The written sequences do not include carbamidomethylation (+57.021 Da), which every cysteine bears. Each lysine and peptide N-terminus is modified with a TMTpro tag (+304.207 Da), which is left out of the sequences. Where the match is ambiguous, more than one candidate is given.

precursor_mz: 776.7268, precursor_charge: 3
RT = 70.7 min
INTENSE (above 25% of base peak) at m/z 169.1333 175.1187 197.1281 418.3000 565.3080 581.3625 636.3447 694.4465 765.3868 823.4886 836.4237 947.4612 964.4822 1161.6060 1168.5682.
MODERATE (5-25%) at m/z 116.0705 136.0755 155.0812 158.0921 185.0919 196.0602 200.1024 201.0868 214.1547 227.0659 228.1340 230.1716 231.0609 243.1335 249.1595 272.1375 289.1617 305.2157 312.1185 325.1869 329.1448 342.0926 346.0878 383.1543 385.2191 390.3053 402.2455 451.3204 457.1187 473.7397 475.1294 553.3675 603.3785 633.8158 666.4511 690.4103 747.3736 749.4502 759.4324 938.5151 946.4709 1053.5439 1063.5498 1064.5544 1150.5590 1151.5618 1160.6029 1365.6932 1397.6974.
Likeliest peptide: LYLEDDDPVQAEAYINR (secure)
Modifications: only the fixed ones; Bonds covered: 16 of 16; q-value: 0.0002; Protein match: COP9 signalosome complex subunit 4 (COPS4, Q9BT78); Taxon: Homo sapiens
Peak annotations:
136.0755: immonium Y
158.0921: y1-NH3
169.1333: int. PV-CO
175.1187: y1
197.1281: int. PV
200.1024: int. QA
201.0868: int. AE
228.1340: int. VQ
231.0609: int. DD
243.1335: int. LE
272.1375: y2-NH3
289.1617: y2
305.2157: tag ion
325.1869: int. PVQ
329.1448: int. QAE
346.0878: int. DDD
385.2191: y3-NH3
390.3053: a1
402.2455: y3
418.3000: b1
473.7397: y8-H2O++
475.1294: int. EDDD
553.3675: a2
565.3080: y4
581.3625: b2
636.3447: y5
666.4511: a3
694.4465: b3
747.3736: y6-H2O
765.3868: y6
823.4886: b4
836.4237: y7
938.5151: b5
946.4709: y8-H2O
947.4612: y8-NH3
964.4822: y8
1053.5439: b6
1063.5498: y9
1064.5544: y9 isotope
1150.5590: b7-H2O
1151.5618: b7-H2O isotope
1160.6029: y10
1161.6060: y10 isotope
1168.5682: b7

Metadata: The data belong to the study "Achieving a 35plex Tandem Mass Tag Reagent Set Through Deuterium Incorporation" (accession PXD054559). The sample originates from Homo sapiens. The peptides come from proteins digested with trypsin. Peptide fragmentation: HCD.